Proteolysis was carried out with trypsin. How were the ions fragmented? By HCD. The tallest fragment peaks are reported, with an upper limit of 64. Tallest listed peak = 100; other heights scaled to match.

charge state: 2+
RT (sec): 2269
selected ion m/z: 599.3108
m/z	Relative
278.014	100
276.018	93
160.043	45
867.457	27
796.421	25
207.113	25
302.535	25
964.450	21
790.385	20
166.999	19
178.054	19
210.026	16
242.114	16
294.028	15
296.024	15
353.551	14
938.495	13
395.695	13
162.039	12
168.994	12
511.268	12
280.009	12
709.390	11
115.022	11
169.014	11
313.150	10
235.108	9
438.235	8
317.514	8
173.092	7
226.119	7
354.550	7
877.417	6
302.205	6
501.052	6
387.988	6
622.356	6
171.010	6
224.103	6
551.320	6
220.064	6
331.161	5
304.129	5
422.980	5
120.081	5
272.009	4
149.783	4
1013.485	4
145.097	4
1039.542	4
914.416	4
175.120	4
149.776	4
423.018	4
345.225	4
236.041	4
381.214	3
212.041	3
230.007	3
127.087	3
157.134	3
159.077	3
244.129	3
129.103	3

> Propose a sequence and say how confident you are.
1) ASTAASSALGFSK	99%

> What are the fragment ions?
imm. F (120.081), y1-H2O (129.103), b2 (159.077), b3-H2O (242.114), b4-H2O (313.150), b4 (331.161), y3 (381.214), y4 (438.235), y11-H2O++ (511.268), y5 (551.320), y6 (622.356), y7 (709.390), y8 (796.421), y9 (867.457), y10 (938.495), y11 (1039.542)

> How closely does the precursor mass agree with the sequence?
By calculation the m/z is 599.3091, which means an error of +2.8 ppm.

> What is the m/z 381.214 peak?
Assignment for m/z 381.214: y3, i.e. the last 3 residues (FSK), charge 1+.

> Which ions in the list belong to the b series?
b2 and b4.

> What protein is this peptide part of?
Histone-lysine N-methyltransferase NSD2 (NSD2, O96028), residues 603 to 615.